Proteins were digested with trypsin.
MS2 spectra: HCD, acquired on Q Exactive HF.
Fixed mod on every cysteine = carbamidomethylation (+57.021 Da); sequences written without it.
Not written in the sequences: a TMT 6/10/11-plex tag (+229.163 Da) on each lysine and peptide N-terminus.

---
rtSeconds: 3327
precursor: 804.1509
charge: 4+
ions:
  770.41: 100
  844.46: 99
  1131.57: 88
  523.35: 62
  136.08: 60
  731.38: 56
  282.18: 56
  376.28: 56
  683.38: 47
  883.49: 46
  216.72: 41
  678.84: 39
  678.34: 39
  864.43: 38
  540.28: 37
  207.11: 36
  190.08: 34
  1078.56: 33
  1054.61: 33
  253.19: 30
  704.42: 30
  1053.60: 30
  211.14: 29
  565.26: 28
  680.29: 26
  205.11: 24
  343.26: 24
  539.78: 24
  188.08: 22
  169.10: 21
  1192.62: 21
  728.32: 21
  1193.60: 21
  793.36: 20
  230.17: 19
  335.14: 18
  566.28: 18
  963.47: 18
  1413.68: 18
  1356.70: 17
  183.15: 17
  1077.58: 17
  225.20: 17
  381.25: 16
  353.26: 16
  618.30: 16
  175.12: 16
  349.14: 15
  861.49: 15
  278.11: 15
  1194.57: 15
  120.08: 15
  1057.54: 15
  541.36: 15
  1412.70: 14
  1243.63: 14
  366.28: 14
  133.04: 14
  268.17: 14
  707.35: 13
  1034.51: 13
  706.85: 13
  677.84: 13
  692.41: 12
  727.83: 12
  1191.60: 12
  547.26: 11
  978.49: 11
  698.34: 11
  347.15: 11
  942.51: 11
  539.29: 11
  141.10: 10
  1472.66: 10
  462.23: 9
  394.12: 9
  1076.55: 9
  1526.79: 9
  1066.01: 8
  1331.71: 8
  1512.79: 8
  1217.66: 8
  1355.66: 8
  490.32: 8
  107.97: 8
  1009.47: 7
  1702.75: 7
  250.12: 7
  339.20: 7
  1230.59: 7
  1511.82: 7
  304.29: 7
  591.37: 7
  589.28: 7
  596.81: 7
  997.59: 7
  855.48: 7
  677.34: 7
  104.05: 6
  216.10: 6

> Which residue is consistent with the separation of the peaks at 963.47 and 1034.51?
The two peaks differ by 71.04; this matches alanine (A), residue mass 71.04.

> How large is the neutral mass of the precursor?
3212.574 Da, i.e. (m/z − 1.00728) × 4.

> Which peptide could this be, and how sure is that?
LPTYCNTDYDMVPLAVPAVALDSSTDR
Est. probability: 99%

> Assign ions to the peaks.
104.05 imm M, 133.04 imm C(cam), 136.08 imm Y, 175.12 y1, 230.17 cleaved tag, 268.17 internal AVP, 282.18 internal PLA, 339.20 internal AVPA, 343.26 b1, 381.25 internal VPLA, 394.12 internal DYD, 523.35 b3-H2O, 541.36 b3, 547.26 y5-H2O, 565.26 y5, 566.28 y11^2, 680.29 y6, 704.42 b4, 793.36 y7, 963.47 y9, 978.49 b6, 1034.51 y10, 1131.57 y11, 1194.57 b8, 1472.66 b10, 1511.82 y15, 1702.75 b12

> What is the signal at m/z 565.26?
The ion y5 accounts for m/z 565.26: the last 5 residues (SSTDR), charge 1+.

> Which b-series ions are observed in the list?
b1, b3, b4, b6, b8, b10 and b12.